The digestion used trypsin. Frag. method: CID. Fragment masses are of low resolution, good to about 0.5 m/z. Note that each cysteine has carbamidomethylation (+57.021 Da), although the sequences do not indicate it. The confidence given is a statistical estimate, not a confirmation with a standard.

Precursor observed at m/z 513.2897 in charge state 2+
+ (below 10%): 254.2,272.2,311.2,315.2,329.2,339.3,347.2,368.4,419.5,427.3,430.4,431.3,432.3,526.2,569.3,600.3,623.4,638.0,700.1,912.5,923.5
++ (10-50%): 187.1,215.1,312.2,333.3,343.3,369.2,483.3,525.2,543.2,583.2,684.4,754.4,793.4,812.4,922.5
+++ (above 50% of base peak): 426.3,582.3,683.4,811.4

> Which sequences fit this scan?
LTGATVGPGPR (prob. 99%)

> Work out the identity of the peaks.
329.2 (y3) | 426.3 (y4) | 483.3 (y5) | 582.3 (y6) | 683.4 (y7) | 811.4 (y9) | 912.5 (y10) | 215.1 (b2) | 343.3 (b4) | 543.2 (b6) | 600.3 (b7) | 311.2 (y3-H2O) | 312.2 (y3-NH3) | 333.3 (y7-H2O++) | 793.4 (y9-H2O) | 525.2 (b6-H2O) | 187.1 (a2) | 315.2 (a4) | 254.2 (b3-H2O or y2-H2O) | 272.2 (y2 or b3) | 754.4 (y8 or b9) | 427.3 (y4 iso1) | 526.2 (b6-H2O iso1) | 583.2 (y6 iso1) | 684.4 (y7 iso1) | 812.4 (y9 iso1)

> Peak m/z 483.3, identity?
The ion y5 accounts for m/z 483.3: the last 5 residues (GPGPR), charge 1+.